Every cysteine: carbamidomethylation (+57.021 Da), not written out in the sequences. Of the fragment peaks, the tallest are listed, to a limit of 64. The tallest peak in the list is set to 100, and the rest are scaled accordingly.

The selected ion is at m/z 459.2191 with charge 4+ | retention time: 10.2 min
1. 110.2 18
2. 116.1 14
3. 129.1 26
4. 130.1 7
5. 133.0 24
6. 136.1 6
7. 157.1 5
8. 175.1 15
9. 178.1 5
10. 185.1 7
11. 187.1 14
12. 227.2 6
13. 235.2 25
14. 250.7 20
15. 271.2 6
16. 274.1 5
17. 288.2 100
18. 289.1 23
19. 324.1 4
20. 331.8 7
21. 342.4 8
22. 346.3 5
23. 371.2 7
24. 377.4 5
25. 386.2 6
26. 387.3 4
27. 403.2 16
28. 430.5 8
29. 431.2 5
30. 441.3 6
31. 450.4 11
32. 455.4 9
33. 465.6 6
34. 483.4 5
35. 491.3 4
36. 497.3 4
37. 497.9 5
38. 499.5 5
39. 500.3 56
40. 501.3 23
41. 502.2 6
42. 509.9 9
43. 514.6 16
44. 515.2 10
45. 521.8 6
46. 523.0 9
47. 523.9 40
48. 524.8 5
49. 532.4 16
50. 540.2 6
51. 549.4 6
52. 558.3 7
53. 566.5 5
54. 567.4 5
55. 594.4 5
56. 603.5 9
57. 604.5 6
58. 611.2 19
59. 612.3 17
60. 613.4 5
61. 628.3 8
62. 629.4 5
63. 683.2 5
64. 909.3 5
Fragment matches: 157.1 y1-H2O; 175.1 y1; 235.2 b2; 250.7 y4++; 271.2 y2-NH3; 274.1 b5++; 288.2 y2; 386.2 y3-NH3; 403.2 y3; 450.4 b9-H2O++ or b4; 500.3 y4; 501.3 y4 iso1; 515.2 b10-NH3++ or b10-H2O++; 523.9 b10++; 611.2 y5-NH3; 628.3 y5
Putative peptide: HPSKPEPSGECQPDLR
Confidence in the match: near certain
Other candidates: none close
Modified residues: only the fixed ones
Chemical formula: C76H120N24O27S
Monoisotopic mass: 1832.8475 Da
Precursor error: -0.1 ppm
Cleavages seen: 8 of 15
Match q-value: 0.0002
Species: Drosophila melanogaster
Neutral mass: 1832.847 Da
Order taken from the database: H1-P2, S3-P5, E6-E10

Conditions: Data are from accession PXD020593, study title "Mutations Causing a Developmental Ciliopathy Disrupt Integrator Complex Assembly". Species listed for the study: Drosophila melanogaster and Homo sapiens. Conditions of this sample: strain: S2. Proteolysis: trypsin. Recorded on Orbitrap Fusion. MS2 resolution: low (0.5 m/z tolerance).